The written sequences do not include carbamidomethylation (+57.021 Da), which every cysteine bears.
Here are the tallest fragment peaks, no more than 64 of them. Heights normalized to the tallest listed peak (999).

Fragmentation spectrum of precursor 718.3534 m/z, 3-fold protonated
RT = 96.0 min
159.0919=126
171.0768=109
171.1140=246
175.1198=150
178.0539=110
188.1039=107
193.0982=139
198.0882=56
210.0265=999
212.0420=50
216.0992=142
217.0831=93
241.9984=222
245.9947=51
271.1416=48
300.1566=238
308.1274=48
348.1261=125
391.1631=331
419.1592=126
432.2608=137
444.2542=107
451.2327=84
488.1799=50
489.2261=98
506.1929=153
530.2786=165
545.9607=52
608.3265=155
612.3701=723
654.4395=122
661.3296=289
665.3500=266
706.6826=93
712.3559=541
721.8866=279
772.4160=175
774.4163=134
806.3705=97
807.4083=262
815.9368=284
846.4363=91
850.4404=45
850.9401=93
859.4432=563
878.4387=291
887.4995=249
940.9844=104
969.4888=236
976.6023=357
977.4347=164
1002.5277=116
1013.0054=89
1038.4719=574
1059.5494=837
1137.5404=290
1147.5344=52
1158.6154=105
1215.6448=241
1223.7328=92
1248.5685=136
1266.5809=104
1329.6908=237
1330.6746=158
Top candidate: QSGYSSTINGVGDLLNDREK 99%
Mods: none
Theoretical neutral mass: 2152.0396 Da
Precursor mass error: -0.6 ppm
Intensity explained: 53%
Cleavages seen: 16 of 19
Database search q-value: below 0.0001
Order not shown by the fragments: N16-D17, R18-K20
Ions assigned:
a2	188.1039
b2-H2O	198.0882
b2	216.0992
internal NGV	271.1416
internal SGY	308.1274
b4-NH3	419.1592
y3	432.2608
y7^2+	444.2542
b5-NH3	506.1929
y9^2+	530.2786
y11^2+	608.3265
y5	661.3296
y12^2+	665.3500
precursor-H2O^3+	712.3559
y13^2+	721.8866
y14^2+	772.4160
y6	774.4163
b8-H2O	806.3705
y15-NH3^2+	807.4083
y15^2+	815.9368
y16-H2O^2+	850.4404
y16-NH3^2+	850.9401
y16^2+	859.4432
y7	887.4995
y17^2+	940.9844
y18^2+	969.4888
b10-H2O	977.4347
y8	1002.5277
y19^2+	1013.0054
y9	1059.5494
y10	1158.6154
y11	1215.6448
b13-H2O	1248.5685
b13	1266.5809
y12	1329.6908
Another precursor seems to contribute: GLEVCANEIFER, charge 2, m/z 718.85; its peaks: b2 171.1140, y1 175.1198, b3 300.1566, y3 451.2327, y7 878.4387, y8 1038.4719, y9 1137.5404

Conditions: The protein sample was treated with trypsin for digestion. The instrument was Q Exactive.